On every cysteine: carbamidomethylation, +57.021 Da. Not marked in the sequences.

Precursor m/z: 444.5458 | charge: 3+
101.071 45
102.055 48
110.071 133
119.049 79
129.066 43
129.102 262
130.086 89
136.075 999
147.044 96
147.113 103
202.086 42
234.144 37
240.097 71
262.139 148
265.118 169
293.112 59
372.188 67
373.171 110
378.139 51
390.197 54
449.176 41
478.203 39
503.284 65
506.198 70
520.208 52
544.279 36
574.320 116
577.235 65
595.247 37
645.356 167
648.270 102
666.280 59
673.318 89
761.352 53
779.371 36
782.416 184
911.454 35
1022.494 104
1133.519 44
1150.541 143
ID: YEQEHAAIQDK (very strong, 99%)
Modified residues: none
Calculated mass: 1330.6153 Da
Error: +0.2 ppm
Intensity explained: 73%
Cleavages seen: 9 of 10
Stretches of unproven order: Y1-E2
Fragment annotation:
101.071 45 Imm-Q
102.055 48 Imm-E
110.071 133 Imm-H
119.049 79 n/a
129.066 43 n/a
129.102 262 y1-H2O
130.086 89 y1-NH3
136.075 999 Imm-Y
147.044 96 n/a
147.113 103 y1
202.086 42 n/a
234.144 37 n/a
240.097 71 n/a
262.139 148 y2
265.118 169 a2
293.112 59 b2
372.188 67 y3-H2O
373.171 110 y3-NH3
378.139 51 n/a
390.197 54 y3
449.176 41 n/a
478.203 39 n/a
503.284 65 y4
506.198 70 n/a
520.208 52 n/a
544.279 36 n/a
574.320 116 y5
577.235 65 n/a
595.247 37 n/a
645.356 167 y6
648.270 102 n/a
666.280 59 n/a
673.318 89 n/a
761.352 53 n/a
779.371 36 n/a
782.416 184 y7
911.454 35 y8
1022.494 104 y9-NH3
1133.519 44 n/a
1150.541 143 y10-H2O

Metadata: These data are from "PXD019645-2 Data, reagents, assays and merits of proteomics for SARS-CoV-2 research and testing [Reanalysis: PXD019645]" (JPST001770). Cell line proteomes, deep-scale with peptide fractionation; LC-MS/MS on an Orbitrap Fusion Lumos; reanalysed with MaxQuant. The proteins were cleaved with trypsin. The instrument used was Orbitrap Fusion Lumos.